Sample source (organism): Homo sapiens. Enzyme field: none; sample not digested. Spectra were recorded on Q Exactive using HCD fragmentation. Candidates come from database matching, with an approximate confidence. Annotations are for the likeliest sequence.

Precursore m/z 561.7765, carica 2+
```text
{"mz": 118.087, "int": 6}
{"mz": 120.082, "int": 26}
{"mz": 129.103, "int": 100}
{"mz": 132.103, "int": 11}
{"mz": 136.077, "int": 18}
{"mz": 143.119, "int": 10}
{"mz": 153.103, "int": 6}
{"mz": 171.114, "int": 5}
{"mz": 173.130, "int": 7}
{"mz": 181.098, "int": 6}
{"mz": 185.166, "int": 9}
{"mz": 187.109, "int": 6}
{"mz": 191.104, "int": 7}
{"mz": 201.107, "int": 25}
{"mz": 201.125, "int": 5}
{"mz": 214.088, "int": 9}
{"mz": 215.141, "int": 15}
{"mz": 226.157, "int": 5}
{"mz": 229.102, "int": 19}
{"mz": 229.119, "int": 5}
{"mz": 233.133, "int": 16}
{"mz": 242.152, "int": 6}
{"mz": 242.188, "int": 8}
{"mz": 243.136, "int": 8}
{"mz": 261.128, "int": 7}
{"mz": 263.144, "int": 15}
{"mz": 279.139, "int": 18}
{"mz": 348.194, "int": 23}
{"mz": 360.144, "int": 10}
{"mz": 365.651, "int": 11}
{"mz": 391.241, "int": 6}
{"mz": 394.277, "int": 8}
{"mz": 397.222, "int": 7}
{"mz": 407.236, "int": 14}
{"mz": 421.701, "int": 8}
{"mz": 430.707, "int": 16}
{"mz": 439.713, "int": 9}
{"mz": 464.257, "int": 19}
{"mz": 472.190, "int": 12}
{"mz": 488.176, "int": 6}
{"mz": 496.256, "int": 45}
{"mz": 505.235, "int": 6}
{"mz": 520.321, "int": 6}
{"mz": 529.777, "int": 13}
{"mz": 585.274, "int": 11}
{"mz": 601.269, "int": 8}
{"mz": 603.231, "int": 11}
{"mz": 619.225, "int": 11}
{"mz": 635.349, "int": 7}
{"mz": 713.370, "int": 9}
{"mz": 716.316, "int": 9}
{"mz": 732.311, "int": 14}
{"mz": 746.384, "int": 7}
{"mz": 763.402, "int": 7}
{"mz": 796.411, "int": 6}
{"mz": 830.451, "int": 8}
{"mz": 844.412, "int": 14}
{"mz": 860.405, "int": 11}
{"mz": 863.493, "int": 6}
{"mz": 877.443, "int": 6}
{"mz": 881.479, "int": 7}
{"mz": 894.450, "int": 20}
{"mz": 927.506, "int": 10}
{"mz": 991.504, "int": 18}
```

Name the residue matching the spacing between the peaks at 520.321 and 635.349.
The gap amounts to 115.028; the matching residue is aspartate (D) at residue mass 115.027.

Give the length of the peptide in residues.
9 residues long.

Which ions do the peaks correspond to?
132.103 y1, 201.107 a2, 215.141 y2-64, 229.102 b2, 261.128 y2-18, 279.139 y2, 360.144 b3, 407.236 y3, 464.257 y8-64^2, 472.190 int(PMQD), 496.256 y8^2, 520.321 y4, 529.777 precursor-64^2, 585.274 int(PMQDI), 603.231 b5, 635.349 y5, 713.370 int(PMQDIK), 716.316 b6, 746.384 y6-17, 763.402 y6, 830.451 y7-64, 844.412 b7, 894.450 y7, 927.506 y8-64, 991.504 y8

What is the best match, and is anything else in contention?
MPMQDIKM[+15.9949]I
How sure: confident, 99%

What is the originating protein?
Melanoma antigen preferentially expressed in tumors (PRAME, P78395), residues 218 to 226.